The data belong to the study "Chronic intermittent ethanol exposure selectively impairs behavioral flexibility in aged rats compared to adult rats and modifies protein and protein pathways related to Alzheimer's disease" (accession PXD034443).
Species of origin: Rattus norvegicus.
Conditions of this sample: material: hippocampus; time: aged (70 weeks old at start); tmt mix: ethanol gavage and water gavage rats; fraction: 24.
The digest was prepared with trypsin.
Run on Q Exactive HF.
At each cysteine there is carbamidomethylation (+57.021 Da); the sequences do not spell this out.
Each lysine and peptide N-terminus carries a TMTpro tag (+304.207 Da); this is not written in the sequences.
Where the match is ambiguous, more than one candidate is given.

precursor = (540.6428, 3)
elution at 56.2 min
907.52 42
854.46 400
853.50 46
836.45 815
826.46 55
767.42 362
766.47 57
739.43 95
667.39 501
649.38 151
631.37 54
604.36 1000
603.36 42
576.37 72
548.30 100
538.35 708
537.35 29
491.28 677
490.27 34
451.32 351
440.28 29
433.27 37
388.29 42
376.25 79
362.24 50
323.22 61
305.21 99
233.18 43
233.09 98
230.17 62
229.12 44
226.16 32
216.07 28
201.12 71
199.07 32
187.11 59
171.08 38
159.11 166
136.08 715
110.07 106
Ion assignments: b3 = 604.36, b5-H2O = 836.45, immonium Y = 136.08, y2 = 538.35, b2 = 491.28, y3 = 667.39, b5 = 854.46, b4 = 767.42, y1 = 451.32, internal SV-CO = 159.11, y3-H2O = 649.38, cleaved tag = 305.21, a4 = 739.43, b1 = 376.25, a3 = 576.37, internal DL-CO = 201.12, internal SV = 187.11, y4 = 766.47, a5 = 826.46, y5 = 853.50, internal DL = 229.12, y1++ = 226.16
Proposed peptide: ADLYSVESK
Est. probability: 0.99
Elemental formula: C60[13C]14H120N12[15N]4O23; Calculated monoisotopic mass: 1618.9063 Da; Error: +0.1 ppm; Share of listed intensity explained: 88%; Cleavages seen: 8 of 8; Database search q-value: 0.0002; Observed mass: 1618.907 Da; Order taken from the database: none